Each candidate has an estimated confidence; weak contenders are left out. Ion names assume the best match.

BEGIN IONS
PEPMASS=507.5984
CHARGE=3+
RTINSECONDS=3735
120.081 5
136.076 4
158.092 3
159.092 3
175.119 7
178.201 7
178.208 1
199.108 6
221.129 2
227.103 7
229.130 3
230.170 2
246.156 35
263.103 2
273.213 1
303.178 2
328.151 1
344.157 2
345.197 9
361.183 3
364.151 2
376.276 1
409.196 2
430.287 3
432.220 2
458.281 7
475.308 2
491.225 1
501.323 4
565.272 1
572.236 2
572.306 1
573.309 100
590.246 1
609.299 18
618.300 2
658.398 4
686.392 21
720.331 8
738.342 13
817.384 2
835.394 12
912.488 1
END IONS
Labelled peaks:
m/z 175.12: y1
m/z 246.16: y2
m/z 361.18: y3
m/z 609.30: y5
m/z 738.34: y6
m/z 835.39: y7
m/z 345.20: b1
m/z 458.28: b2
m/z 573.31: b3
m/z 686.39: b4
m/z 912.49: b6
m/z 158.09: y1-17
m/z 229.13: y2-17
m/z 344.16: y3-17
m/z 491.23: y4-17
m/z 720.33: y6-18
m/z 817.38: y7-18
m/z 409.20: y7-18(2+)
m/z 430.29: a2
m/z 658.40: a4
m/z 199.11: int PE-28
m/z 227.10: int PE
m/z 263.10: int FD
m/z 328.15: int PET
m/z 364.15: int TFD
m/z 590.25: int PETFD
m/z 120.08: F immonium
m/z 230.17: cleaved tag
Best candidate: (+229.16)-DIDLPETFDAR
Confidence: confident, 99%
Molecular formula: C64[13C]4H106N15[15N]O23

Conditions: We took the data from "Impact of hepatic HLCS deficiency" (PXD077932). Species of origin: Mus musculus. The sample: run type: fraction series; material: liver; genotype: Hlcs floxed; time: 24 h fasted; tmt mix: eGFP-injected control and iCre-injected Hlcs liver knockout; fraction: 21. The enzyme used for digestion was trypsin. Run on Orbitrap Fusion Lumos, fragmented with HCD.